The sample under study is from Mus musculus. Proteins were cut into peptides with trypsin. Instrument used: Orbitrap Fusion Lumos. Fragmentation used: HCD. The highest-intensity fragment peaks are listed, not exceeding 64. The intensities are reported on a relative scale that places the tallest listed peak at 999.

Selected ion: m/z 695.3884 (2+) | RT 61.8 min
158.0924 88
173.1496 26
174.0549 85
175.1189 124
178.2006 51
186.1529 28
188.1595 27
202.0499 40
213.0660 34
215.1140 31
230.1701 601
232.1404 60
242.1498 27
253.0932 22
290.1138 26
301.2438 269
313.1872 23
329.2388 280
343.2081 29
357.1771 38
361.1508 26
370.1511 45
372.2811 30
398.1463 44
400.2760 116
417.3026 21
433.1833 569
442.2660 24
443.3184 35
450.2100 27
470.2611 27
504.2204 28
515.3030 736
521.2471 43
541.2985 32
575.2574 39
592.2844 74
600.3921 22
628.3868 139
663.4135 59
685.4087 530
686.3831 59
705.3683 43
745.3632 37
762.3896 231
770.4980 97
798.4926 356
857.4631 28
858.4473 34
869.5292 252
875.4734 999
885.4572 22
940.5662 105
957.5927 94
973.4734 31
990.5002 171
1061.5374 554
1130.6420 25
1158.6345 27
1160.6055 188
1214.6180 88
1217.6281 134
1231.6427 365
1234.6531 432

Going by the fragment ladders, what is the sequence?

Precursor: m/z 695.3884; charge: 2+; neutral mass: 1388.762 Da.

y series read C-terminus first; origin at water plus a proton (19.018):
y1 175.1189: +156.1011 = R
y2 232.1404: +57.0215 = G
y 450.2100: +218.0696 = possibly A + M(+15.99), or M + S (order not shown)
y 521.2471: +71.0371 = A
y 592.2844: +71.0373 = A
y 705.3683: +113.0839 = L/I
y 762.3896: +57.0213 = G
y 875.4734: +113.0838 = L/I
y 990.5002: +115.0268 = D
y 1061.5374: +71.0372 = A
Spacing between the final y ion and MH+: 328.23 = V with the terminal +229.16

b series, N-terminal residue first, counted from a proton (1.007):
b1 329.2388: +328.2315 = V with the terminal +229.16
b2 400.2760: +71.0372 = A
b3 515.3030: +115.0270 = D
b4 628.3868: +113.0838 = L/I
b5 685.4087: +57.0219 = G
b6 798.4926: +113.0839 = L/I
b7 869.5292: +71.0366 = A
b8 940.5662: +71.0370 = A
b 1158.6345: +218.0683 = possibly A + M(+15.99), or M + S (order not shown)
Step from the last b ion to MH+ less water: 213.12 = possibly G + R, or N + V (order not shown)

Reading, N- to C-terminus: (tmt)-VADLGLAA[gap 218.0683]GR (unresolved stretches are given as masses). L = Leu or Ile.

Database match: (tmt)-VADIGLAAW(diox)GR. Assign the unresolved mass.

Gap 218.0683 -> W(diox) (218.069)
The peptide's calculated mass is 1388.762 Da.

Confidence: 0.90
Peak assignments:
158.09 y1-NH3+
175.12 y1+
215.11 y2-NH3+
230.17 whole tag
232.14 y2+
242.15 internal GLA
290.11 internal AW(diox)
301.24 a1+
313.19 internal GLAA
329.24 b1+
357.18 internal ADIG
361.15 internal AAW(diox)
372.28 a2+
400.28 b2+
433.18 y3-NH3+
450.21 y3+
504.22 y4-NH3+
515.30 b3+
521.25 y4+
575.26 y5-NH3+
592.28 y5+
600.39 a4+
628.39 b4+
685.41 b5+
686.38 prec-H2O++
705.37 y6+
745.36 y7-NH3+
762.39 y7+
770.50 a6+
798.49 b6+
858.45 y8-NH3+
869.53 b7+
875.47 y8+
940.57 b8+
973.47 y9-NH3+
990.50 y9+
1061.54 y10+
1130.64 a9+
1158.63 b9+